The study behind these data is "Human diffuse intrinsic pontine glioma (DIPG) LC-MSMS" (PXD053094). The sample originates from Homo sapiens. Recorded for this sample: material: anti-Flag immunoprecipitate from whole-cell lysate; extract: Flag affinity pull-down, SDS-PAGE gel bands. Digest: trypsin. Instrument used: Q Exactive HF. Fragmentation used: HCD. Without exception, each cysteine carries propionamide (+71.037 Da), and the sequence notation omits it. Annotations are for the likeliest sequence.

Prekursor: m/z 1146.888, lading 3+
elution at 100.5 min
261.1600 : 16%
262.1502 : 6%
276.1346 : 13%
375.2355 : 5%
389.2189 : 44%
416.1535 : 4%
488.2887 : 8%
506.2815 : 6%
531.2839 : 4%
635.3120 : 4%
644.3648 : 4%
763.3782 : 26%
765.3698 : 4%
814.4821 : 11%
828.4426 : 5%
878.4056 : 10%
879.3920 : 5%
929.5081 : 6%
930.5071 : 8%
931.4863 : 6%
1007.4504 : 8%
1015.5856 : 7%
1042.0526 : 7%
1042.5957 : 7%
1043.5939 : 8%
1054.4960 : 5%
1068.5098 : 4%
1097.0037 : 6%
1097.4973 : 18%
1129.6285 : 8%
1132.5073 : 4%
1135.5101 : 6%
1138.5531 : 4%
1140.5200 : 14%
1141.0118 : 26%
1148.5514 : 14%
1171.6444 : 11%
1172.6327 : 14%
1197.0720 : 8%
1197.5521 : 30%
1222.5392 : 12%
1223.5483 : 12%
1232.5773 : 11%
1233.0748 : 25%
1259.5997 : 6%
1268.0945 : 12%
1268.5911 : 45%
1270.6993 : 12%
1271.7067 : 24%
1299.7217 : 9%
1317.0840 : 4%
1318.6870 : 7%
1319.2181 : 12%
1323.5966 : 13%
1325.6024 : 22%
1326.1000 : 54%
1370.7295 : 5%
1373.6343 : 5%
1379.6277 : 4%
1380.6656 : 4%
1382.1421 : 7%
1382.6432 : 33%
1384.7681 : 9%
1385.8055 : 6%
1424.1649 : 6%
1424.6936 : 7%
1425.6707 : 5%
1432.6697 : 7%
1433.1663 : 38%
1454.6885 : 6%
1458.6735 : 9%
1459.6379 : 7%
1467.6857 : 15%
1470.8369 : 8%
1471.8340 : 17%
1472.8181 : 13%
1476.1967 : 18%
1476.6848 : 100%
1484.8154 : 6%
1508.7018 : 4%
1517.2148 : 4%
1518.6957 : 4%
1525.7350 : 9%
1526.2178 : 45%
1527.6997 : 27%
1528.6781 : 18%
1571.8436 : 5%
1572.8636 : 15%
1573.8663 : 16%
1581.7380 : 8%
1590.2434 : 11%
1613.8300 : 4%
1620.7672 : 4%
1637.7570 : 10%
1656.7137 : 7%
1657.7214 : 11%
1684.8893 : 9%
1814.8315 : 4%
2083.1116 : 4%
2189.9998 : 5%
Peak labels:
261.1600,b2
262.1502,y2
375.2355,y3
389.2189,b3
488.2887,b4
506.2815,y4
635.3120,y5
763.3782,y6
878.4056,y7
1007.4504,y8
1097.0037,y20++
1135.5101,y9
1140.5200,y21++
1141.0118,y21++ M+1
1197.0720,y22++
1222.5392,y10
1223.5483,y23-H2O++
1232.5773,y23++
1233.0748,y23++ M+1
1268.0945,y24++
1317.0840,y25-NH3++
1323.5966,y11
1325.6024,y25++
1326.1000,y25++ M+1
1373.6343,y26-NH3++
1382.1421,y26++
1424.1649,y27-NH3++
1432.6697,y27++
1467.6857,y28-NH3++
1476.1967,y28++
1517.2148,y29-NH3++
1525.7350,y29++
1527.6997,y13
Putative IDs:
1. LFQVSTLDAALSGTLSGVEGFTSQEDQEMLSR plus a sodium ion in place of a proton (+21.982 Da), site not determined 90%
Protein: DNA replication licensing factor MCM5 (MCM5, P33992); Species: Homo sapiens; Precursor neutral mass: 3437.642 Da